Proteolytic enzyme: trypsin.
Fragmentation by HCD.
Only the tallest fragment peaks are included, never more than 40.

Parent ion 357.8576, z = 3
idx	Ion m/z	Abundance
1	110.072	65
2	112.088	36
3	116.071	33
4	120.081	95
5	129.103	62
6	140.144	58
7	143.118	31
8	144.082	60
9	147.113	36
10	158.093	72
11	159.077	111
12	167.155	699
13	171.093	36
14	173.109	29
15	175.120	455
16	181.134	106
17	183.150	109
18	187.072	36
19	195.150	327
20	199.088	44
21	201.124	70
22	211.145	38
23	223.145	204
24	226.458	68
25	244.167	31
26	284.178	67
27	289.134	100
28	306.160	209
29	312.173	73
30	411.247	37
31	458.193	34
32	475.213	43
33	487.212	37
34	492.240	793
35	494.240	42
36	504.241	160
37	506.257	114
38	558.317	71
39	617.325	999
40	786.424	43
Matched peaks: 175.120 -> y1 | 411.247 -> y3 | 558.317 -> y4 | 786.424 -> y6 | 187.072 -> b2 | 158.093 -> y1-NH3 | 159.077 -> a2 | 110.072 -> imm. H | 112.088 -> imm. R-NH3 | 120.081 -> imm. F
Putative IDs:
* DAVDLFHVR	very high
Chemical formula: C48H74N14O14; Theoretical neutral mass: 1070.5509 Da; Matched intensity: 18%; Cleavages seen: 5 of 8; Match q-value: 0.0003